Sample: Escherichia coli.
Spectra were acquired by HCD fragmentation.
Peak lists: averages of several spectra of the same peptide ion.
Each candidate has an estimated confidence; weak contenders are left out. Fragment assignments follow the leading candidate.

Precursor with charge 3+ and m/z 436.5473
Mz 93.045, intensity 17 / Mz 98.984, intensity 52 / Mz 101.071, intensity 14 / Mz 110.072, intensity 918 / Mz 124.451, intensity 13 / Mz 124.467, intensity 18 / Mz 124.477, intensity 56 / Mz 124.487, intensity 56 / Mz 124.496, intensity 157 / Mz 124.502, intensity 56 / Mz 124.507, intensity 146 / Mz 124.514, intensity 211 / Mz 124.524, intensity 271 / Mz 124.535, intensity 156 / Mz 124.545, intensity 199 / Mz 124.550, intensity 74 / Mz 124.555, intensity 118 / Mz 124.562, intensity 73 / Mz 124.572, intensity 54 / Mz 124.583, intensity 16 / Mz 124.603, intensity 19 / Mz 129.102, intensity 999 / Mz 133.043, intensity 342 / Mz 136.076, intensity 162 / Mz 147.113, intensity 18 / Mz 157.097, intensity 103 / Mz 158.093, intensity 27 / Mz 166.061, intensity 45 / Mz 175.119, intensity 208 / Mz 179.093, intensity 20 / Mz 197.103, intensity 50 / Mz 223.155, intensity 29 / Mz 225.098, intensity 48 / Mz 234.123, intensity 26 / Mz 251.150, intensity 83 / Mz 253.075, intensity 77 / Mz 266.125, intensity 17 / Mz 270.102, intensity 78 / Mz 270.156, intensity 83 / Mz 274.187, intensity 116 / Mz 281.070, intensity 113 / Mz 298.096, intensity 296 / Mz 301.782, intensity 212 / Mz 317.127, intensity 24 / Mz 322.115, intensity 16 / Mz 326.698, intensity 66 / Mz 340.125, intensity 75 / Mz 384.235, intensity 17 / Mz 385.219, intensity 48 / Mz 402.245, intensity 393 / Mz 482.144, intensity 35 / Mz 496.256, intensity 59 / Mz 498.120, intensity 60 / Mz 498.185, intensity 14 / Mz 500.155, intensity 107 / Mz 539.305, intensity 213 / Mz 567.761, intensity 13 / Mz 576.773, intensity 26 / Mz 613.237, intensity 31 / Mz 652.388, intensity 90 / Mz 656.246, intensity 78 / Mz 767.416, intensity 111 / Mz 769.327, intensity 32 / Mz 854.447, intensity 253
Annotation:
129.102 → a2
110.072 → immonium H
402.245 → y3
133.043 → immonium C(cam)
298.096 → internal-C[Carbamidomethyl]H
854.447 → y7
539.305 → y4
175.119 → y1
274.187 → y2
767.416 → y6
500.155 → internal-C[Carbamidomethyl]HSD
157.097 → b2
652.388 → y5
270.156 → y4++
251.150 → internal-LH
656.246 → b6
270.102 → internal-C[Carbamidomethyl]H-CO
340.125 → internal-HSD
326.698 → y5++
496.256 → y8++
197.103 → internal-HS-CO
225.098 → internal-HS
385.219 → y3-NH3
769.327 → b7
223.155 → internal-LH-CO
158.093 → y1-NH3
317.127 → b3
384.235 → y3-H2O
266.125 → internal-HQ
322.115 → internal-HSD-H2O
101.071 → immonium Q
567.761 → y9-NH3++
Proposed peptides: {"GVC[Carbamidomethyl]HSDLHQVR": "70%", "GVC[Carbamidomethyl]HSDIHQVR": "30%"}